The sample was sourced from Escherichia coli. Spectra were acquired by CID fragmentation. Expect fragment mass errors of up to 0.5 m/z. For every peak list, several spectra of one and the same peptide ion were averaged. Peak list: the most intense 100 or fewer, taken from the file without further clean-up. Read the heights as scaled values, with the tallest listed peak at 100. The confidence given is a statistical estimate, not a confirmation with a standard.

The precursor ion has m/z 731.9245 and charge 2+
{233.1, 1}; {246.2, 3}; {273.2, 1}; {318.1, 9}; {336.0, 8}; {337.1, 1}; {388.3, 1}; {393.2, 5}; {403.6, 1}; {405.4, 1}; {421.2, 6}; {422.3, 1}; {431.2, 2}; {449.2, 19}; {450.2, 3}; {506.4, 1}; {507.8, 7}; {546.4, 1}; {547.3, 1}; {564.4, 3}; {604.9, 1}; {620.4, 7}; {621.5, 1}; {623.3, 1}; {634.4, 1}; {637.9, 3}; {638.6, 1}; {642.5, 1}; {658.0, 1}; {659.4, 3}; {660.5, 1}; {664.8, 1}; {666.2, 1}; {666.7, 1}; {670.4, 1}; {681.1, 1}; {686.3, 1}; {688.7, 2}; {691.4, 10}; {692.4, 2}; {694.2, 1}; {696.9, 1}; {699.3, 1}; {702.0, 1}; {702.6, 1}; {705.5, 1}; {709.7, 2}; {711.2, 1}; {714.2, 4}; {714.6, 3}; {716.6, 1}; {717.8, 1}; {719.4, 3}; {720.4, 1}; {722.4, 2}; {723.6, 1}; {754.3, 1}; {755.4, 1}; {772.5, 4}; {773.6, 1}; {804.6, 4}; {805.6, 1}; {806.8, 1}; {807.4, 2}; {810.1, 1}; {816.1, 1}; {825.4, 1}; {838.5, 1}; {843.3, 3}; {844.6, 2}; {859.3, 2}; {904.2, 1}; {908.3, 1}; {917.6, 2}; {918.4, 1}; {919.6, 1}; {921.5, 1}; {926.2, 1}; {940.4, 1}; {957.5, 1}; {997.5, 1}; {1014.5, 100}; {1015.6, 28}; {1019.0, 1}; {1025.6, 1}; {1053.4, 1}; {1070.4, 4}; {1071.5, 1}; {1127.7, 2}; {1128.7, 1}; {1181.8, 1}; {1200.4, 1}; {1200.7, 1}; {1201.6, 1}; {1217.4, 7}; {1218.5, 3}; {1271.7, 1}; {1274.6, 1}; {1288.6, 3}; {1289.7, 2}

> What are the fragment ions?
246.2 [y2] | 318.1 [b3-H2O] | 336.0 [b3] | 393.2 [y3] | 421.2 [a4] | 431.2 [b4-H2O] | 449.2 [b4] | 450.2 [b4 13C] | 507.8 [y9++] | 564.4 [y10++] | 620.4 [y5] | 621.5 [y5 13C] | 637.9 [y11++] | 659.4 [b6] | 660.5 [b6 13C] | 688.7 [y12++] | 691.4 [y6] | 692.4 [y6 13C] | 772.5 [b7] | 773.6 [b7 13C] | 804.6 [y7] | 805.6 [y7 13C] | 843.3 [b8] | 1014.5 [y9] | 1015.6 [y9 13C] | 1070.4 [b10] | 1071.5 [b10 13C] | 1127.7 [y10] | 1128.7 [y10 13C] | 1288.6 [b12] | 1289.7 [b12 13C]

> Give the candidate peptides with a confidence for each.
STFIPILANIFAR - confident

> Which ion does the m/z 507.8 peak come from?
At m/z 507.8: y9++, corresponding to the last 9 residues (PILANIFAR), charge 2+.

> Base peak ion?
Identity of m/z 1014.5: y9 - the last 9 residues (PILANIFAR), charge 1+.